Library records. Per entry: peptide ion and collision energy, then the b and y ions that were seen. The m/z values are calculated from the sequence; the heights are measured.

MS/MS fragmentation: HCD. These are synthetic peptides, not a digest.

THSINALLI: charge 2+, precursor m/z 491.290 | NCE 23
132.10 20 y1
245.19 33 y2
312.66 6 b6++
369.20 24 b7++
425.74 10 b8++
553.27 2 b5
624.31 37 b6
737.39 100 b7
850.48 33 b8

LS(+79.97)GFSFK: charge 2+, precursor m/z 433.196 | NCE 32
147.11 52 y1
264.64 8 y4++
281.09 11 b2
294.18 92 y2
381.21 100 y3
528.28 31 y4
585.30 48 y5
752.30 26 y6

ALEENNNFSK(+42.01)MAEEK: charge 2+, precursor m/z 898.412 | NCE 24
147.11 17 y1
185.13 43 b2
276.16 38 y2
314.17 24 b3
405.20 46 y3
443.21 20 b4
476.24 73 y4
557.26 12 b5
607.28 76 y5
671.30 13 b6
677.31 7 y11++
741.83 22 y12++
777.38 35 y6
785.34 5 b7
806.35 41 y13++
862.89 7 y14++
864.41 100 y7
1011.48 50 y8
1125.52 57 y9
1239.57 51 y10
1353.61 63 y11
1391.63 5 b12
1482.65 33 y12